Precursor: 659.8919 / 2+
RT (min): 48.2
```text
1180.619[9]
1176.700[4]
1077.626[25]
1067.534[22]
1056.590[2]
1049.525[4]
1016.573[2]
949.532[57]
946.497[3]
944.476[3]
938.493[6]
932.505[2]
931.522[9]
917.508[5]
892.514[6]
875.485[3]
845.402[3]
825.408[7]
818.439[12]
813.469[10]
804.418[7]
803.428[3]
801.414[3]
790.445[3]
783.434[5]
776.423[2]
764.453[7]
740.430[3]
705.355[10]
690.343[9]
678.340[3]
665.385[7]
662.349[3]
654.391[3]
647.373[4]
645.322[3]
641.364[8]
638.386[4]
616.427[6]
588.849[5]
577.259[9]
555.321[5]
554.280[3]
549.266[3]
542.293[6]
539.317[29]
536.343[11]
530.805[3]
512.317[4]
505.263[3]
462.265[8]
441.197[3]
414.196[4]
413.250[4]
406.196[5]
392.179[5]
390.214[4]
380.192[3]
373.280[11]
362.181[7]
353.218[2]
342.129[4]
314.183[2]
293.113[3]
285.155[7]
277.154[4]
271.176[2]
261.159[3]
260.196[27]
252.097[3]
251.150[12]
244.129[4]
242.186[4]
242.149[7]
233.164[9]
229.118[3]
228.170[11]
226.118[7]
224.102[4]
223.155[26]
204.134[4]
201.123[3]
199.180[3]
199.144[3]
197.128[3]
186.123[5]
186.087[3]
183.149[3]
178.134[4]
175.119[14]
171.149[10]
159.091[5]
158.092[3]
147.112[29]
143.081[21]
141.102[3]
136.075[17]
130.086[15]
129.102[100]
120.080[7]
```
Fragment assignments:
147.112	y1
260.196	y2
373.280	y3
536.343	y4
665.385	y5
764.453	y6
892.514	y7
949.532	y8
1077.626	y9
539.317	y9 2+
1176.700	y10
588.849	y10 2+
143.081	b1
242.149	b2
555.321	b5
654.391	b6
783.434	b7
946.497	b8
129.102	y1-H2O
130.086	y1-NH3
242.186	y2-H2O
647.373	y5-H2O
875.485	y7-NH3
931.522	y8-H2O
932.505	y8-NH3
530.805	y9-NH3 2+
353.218	b3-NH3
285.155	internal GQV
314.183	internal KGQ
392.179	internal VEY
406.196	internal EYL
413.250	internal VKGQ
414.196	internal GQVE
505.263	internal VEYL
136.075	immonium Y
Possible sequences:
#1 [+43.0058]-VVKGQVEYLLK - 99%
Formula: C61H103N15O17
Precursor mass error: +2.7 ppm
Bonds covered: 10 of 10
Protein match: Chromobox protein homolog 5 (CBX5, P45973)
Protein positions: 30-40
Organism: Homo sapiens
Stretches of unproven order: none

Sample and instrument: Biological source: Homo sapiens. Sample details: clinical group: histologically normal; time: fetal; material: testis; extract: basic reversed-phase peptide fractionation; method: basic reversed-phase fractionation, LTQ Orbitrap Elite; fraction: 29. Proteolysis was carried out with trypsin. Fragmented by HCD.